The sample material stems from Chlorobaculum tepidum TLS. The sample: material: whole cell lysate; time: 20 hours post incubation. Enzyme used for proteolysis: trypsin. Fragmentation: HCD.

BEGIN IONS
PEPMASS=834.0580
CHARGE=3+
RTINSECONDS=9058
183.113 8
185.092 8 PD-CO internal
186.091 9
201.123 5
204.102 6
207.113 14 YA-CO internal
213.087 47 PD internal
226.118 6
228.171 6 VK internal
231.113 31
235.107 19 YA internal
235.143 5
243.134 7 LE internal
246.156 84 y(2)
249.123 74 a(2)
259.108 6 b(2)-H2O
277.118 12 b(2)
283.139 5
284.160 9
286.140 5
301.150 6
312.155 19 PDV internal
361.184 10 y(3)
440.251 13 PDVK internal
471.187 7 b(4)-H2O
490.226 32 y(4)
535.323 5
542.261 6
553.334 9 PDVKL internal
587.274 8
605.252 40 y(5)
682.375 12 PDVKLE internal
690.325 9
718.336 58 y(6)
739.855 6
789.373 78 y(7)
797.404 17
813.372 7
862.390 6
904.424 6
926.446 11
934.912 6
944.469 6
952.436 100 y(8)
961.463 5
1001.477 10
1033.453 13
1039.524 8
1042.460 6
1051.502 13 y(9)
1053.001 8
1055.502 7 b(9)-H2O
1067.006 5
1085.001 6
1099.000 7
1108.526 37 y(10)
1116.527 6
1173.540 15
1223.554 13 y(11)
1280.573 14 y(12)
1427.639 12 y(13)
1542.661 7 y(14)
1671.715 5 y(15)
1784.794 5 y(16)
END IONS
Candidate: EFPDVKLEDFGN[+0.9840]GVYALDEDAR (0.99)
Theoretical neutral mass: 2499.1442 Da
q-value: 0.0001
Source protein: L-cysteine S-thiosulfotransferase subunit SoxA (soxA, Q8KDM7)
Position in protein: 49-70
Taxon: Chlorobaculum tepidum
Neutral mass: 2499.152 Da